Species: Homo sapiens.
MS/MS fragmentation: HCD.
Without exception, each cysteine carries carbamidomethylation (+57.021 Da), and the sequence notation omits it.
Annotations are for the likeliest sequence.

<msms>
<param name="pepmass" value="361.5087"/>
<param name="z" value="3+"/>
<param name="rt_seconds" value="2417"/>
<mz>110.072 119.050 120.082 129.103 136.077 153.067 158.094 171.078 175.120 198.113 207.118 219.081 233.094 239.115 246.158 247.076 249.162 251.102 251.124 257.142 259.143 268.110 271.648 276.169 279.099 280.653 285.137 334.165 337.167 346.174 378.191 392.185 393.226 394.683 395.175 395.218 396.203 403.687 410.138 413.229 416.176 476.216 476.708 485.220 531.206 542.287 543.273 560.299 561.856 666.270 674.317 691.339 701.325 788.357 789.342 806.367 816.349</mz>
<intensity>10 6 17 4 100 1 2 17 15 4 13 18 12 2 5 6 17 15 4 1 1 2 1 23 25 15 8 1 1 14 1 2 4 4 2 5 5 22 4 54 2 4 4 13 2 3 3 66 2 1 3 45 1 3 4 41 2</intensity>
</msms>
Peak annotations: 175.12 y1 +R, 276.17 y2 +T, 413.23 y3 +H, 207.12 y3++, 560.30 y4 +F, 280.65 y4++, 691.34 y5 +M, 346.17 y5++, 806.37 y6 +D, 403.69 y6++, 485.22 y7++ +Y, 392.19 b3 +LYD, 158.09 y1-NH3, 395.22 y3-H2O, 396.20 y3-NH3, 198.11 y3-H2O++, 542.29 y4-H2O, 543.27 y4-NH3, 271.65 y4-H2O++, 674.32 y5-NH3, 337.17 y5-H2O++, 788.36 y6-H2O, 394.68 y6-H2O++, 476.22 y7-H2O++, 476.71 y7-NH3++, 259.14 b2-H2O, 789.34 b6-H2O, 395.18 b6-H2O++, 249.16 a2, 219.08 int DM-CO, 239.12 int HT, 247.08 int DM, 251.10 int YD-CO, 257.14 int FH-CO, 279.10 int YD, 285.14 int FH, 410.14 int YDM, 416.18 int MFH, 531.21 int DMFH, 110.07 imm H, 120.08 imm F, 136.08 imm Y
What it could be:
1. LYDMFHTR - 99%
Mods: none | Chemical formula: C49H71N13O13S | Mass error: +2.6 ppm | Explained intensity: 90% | Bonds covered: 7 of 7 | Source protein: Deoxynucleoside triphosphate triphosphohydrolase SAMHD1 (SAMHD1, Q9Y3Z3)